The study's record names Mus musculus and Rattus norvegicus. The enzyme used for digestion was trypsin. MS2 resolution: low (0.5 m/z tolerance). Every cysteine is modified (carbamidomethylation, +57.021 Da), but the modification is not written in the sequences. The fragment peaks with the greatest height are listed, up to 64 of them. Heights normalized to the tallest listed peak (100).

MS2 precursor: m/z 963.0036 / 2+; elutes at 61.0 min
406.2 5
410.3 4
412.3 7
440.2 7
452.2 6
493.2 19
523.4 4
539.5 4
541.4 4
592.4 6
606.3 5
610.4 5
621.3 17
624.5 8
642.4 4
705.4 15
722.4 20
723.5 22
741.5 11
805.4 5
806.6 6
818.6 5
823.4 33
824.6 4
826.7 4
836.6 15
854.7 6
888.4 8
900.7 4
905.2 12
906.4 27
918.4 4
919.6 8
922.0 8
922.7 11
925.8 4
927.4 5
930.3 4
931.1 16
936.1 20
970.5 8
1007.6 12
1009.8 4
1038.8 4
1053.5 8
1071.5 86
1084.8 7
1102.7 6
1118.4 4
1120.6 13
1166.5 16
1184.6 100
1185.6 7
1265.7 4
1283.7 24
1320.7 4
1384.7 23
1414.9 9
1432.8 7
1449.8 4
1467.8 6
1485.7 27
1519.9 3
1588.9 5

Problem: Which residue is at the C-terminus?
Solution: R, that is, arginine.

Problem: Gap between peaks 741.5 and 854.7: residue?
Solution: Measured gap 113.2 versus residue mass 113.1: a match to leucine or isoleucine (L/I).

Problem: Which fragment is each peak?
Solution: y_11 1184.6, y_10 1071.5, y_8 823.4, y_14 1485.7, y_12 1283.7, y_13 1384.7, b_8-H2O 723.5, y_7 722.4, y_5 493.2, y_6 621.3, y_11-H2O 1166.5, y_7-NH3 705.4, b_9-H2O 836.6, b_8 741.5, b_7-H2O 624.5, y_10-H2O 1053.5, y_9 970.5, a_5 412.3, b_14 1432.8, b_5 440.2, b_9 854.7, b_11 1102.7, y_14-H2O 1467.8, y_4 406.2, y_8-H2O 805.4, b_16-H2O 1588.9, b_7 642.4, b_6 541.4, b_6-H2O 523.4, y_12-H2O 1265.7, y_8 13C 824.6, b_15 1519.9

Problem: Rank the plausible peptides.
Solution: VGLGITTVLTM[Oxidation]TTQSSGSR
Certainty: 0.99